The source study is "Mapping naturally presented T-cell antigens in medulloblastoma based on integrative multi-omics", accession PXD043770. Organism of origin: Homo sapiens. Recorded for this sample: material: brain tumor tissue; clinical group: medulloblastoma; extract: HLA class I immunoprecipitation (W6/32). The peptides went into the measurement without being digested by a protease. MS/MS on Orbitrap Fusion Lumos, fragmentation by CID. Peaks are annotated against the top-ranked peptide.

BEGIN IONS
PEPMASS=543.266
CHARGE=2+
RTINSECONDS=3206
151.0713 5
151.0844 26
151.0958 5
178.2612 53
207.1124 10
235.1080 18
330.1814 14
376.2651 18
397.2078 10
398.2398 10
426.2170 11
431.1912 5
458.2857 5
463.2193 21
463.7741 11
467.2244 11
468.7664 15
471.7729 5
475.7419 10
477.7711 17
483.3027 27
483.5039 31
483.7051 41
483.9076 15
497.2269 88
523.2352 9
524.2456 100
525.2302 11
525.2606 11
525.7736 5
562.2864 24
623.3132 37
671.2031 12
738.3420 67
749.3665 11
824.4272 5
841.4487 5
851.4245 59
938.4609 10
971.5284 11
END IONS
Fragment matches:
ion	m/z
y4+	524.2456
y6+	738.3420
y7+	851.4245
y5+	623.3132
b5+	562.2864
b4+	463.2193
b2+	235.1080
b3-H2O+	330.1814
y3+	467.2244
y7++	426.2170
a2+	207.1124
y8+	938.4609
Peptide: FSIDVGYER (very strong)
Mods: none
Bond coverage: 6 of 8
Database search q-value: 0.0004
Source protein: Actin-related protein 3 (ACTR3, P61158)
Location: 267-275
Observed mass: 1084.517 Da